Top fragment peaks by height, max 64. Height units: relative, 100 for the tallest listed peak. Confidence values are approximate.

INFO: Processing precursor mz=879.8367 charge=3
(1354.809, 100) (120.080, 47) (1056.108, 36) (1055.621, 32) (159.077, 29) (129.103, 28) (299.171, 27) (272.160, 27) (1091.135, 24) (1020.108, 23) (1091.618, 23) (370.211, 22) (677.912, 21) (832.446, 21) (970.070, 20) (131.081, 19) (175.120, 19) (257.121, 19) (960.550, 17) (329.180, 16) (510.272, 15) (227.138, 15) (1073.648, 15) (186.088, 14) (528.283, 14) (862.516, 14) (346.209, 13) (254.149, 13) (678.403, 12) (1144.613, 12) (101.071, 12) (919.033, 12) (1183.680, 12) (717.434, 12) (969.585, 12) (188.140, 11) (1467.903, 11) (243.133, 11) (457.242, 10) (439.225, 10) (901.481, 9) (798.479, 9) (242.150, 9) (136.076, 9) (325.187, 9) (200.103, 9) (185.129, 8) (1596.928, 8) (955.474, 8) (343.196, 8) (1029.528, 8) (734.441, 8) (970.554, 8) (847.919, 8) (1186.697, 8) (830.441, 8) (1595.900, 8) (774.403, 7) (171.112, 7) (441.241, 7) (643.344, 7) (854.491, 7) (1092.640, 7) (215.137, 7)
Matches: {"SALGQAATTLQQLPALIKDTLASGLR": 0.99}
Calculated monoisotopic mass: 2636.4861 Da
Explained intensity: 64%
Neutral mass: 2636.488 Da
Assignments:
(1354.809, 100) [y13] (120.080, 47) [unassigned] (1056.108, 36) [unassigned] (1055.621, 32) [y20^2] (159.077, 29) [b2] (129.103, 28) [unassigned] (299.171, 27) [internal LGQ] (272.160, 27) [b3] (1091.135, 24) [y21^2] (1020.108, 23) [y19^2] (1091.618, 23) [unassigned] (370.211, 22) [internal LQQ] (677.912, 21) [y13^2] (832.446, 21) [y8] (970.070, 20) [unassigned] (131.081, 19) [a2] (175.120, 19) [y1] (257.121, 19) [unassigned] (960.550, 17) [y9] (329.180, 16) [b4] (510.272, 15) [b6-18] (227.138, 15) [unassigned] (1073.648, 15) [y10] (186.088, 14) [internal GQ] (528.283, 14) [b6] (862.516, 14) [y16^2] (346.209, 13) [unassigned] (254.149, 13) [b3-18] (678.403, 12) [unassigned] (1144.613, 12) [unassigned] (101.071, 12) [immonium Q] (919.033, 12) [y17^2] (1183.680, 12) [y23^2] (717.434, 12) [y7] (969.585, 12) [y18^2] (188.140, 11) [unassigned] (1467.903, 11) [y14] (243.133, 11) [unassigned] (457.242, 10) [b5] (439.225, 10) [b5-18] (901.481, 9) [unassigned] (798.479, 9) [y15^2] (242.150, 9) [internal LQ] (136.076, 9) [unassigned] (325.187, 9) [internal TLQ-18] (200.103, 9) [internal QA] (185.129, 8) [internal AL] (1596.928, 8) [unassigned] (955.474, 8) [unassigned] (343.196, 8) [internal TLQ] (1029.528, 8) [unassigned] (734.441, 8) [y14^2] (970.554, 8) [unassigned] (847.919, 8) [unassigned] (1186.697, 8) [y11] (830.441, 8) [unassigned] (1595.900, 8) [unassigned] (774.403, 7) [unassigned] (171.112, 7) [internal LG] (441.241, 7) [unassigned] (643.344, 7) [unassigned] (854.491, 7) [unassigned] (1092.640, 7) [unassigned] (215.137, 7) [unassigned]

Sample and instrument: Taxon: Arabidopsis thaliana. Proteins were proteolysed with trypsin. Tandem mass spectra were obtained on Q Exactive Plus.